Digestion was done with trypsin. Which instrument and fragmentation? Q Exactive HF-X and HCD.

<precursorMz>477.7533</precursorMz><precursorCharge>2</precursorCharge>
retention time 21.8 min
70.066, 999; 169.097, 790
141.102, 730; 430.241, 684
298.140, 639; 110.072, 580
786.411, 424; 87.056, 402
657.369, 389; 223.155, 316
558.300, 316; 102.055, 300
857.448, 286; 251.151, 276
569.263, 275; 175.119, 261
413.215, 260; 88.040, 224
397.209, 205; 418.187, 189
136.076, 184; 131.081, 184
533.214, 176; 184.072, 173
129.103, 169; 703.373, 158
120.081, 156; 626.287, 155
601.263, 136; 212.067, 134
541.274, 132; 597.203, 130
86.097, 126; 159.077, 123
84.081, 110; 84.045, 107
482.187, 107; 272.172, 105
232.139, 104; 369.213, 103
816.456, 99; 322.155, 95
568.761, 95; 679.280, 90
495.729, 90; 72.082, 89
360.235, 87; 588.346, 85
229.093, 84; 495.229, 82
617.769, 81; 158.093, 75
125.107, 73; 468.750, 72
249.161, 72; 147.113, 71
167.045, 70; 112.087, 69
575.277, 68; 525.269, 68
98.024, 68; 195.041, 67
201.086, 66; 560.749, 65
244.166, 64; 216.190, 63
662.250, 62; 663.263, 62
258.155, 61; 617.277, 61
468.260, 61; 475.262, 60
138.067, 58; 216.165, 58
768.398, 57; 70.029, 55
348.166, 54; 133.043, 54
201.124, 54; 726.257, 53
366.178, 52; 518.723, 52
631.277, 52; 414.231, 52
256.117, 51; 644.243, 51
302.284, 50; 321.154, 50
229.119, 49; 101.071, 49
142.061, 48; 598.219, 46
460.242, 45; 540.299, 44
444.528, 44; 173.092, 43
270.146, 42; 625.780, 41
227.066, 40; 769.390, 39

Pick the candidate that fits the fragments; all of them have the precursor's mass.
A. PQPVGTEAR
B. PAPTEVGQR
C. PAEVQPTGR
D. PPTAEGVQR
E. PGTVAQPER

Answer: C (PAEVQPTGR). b and y ions with a match: 2 for A, 4 for B, 11 for C, 2 for D and 2 for E.

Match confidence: 0.99
Peak assignments: 70.066 [Imm-P] | 72.082 [Imm-V] | 84.045 [Imm-E-18] | 101.071 [Imm-Q] | 102.055 [Imm-E] | 112.087 [Imm-R-17] | 131.081 [int TG-28] | 141.102 [a2] | 158.093 [y1-17] | 159.077 [int TG] | 169.097 [b2] | 173.092 [int AE-28] | 175.119 [y1] | 201.086 [int AE] | 201.124 [int EV-28] | 229.119 [int EV] | 232.139 [y2] | 270.146 [a3] | 298.140 [b3] | 369.213 [a4] | 397.209 [b4] | 413.215 [y4-17] | 430.241 [y4] | 468.750 [p-18^2] | 525.269 [b5] | 541.274 [y5-17] | 558.300 [y5] | 657.369 [y6] | 768.398 [y7-18] | 769.390 [y7-17] | 786.411 [y7] | 857.448 [y8]